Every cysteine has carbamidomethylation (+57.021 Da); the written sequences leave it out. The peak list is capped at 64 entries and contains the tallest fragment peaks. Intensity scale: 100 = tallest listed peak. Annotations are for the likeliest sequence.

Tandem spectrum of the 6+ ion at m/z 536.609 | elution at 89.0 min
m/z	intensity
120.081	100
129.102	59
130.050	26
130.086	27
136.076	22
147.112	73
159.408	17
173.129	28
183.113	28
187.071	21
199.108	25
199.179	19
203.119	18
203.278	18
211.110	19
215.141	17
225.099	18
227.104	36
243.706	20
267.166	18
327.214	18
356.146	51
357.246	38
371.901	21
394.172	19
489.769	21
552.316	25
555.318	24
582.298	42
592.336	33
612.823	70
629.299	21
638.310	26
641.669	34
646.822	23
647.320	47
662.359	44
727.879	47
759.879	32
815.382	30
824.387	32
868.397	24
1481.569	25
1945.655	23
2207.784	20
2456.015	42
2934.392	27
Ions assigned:
120.08: immonium F
129.10: y1-H2O
130.09: y1-NH3
147.11: y1
187.07: internal GE
199.11: internal EP-CO
227.10: internal EP
356.15: internal EPE
357.25: y3
555.32: y9²⁺
582.30: b10²⁺
612.82: y10²⁺
638.31: b11-NH3²⁺
641.67: y16³⁺
646.82: b11²⁺
662.36: y11²⁺
727.88: y12²⁺
815.38: b14-H2O²⁺
824.39: b14²⁺
Best match: FRKLNFNGEGEPEELMVDNWRPAQPLK
Certainty: probable, 90%
Theoretical neutral mass: 3213.6030 Da | Matched intensity: 55% | Bonds covered: 9 of 26 | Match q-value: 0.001 | Taxon: Homo sapiens | Precursor neutral mass: 3213.610 Da

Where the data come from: Sample source (organism): Homo sapiens. Conditions of this sample: material: L-PRF conditioned medium; extract: conditioned medium, 3 kDa ultrafiltration. Proteins were subjected to digestion with trypsin. The measurements used LTQ Orbitrap Elite as the mass spectrometer and HCD for fragmentation.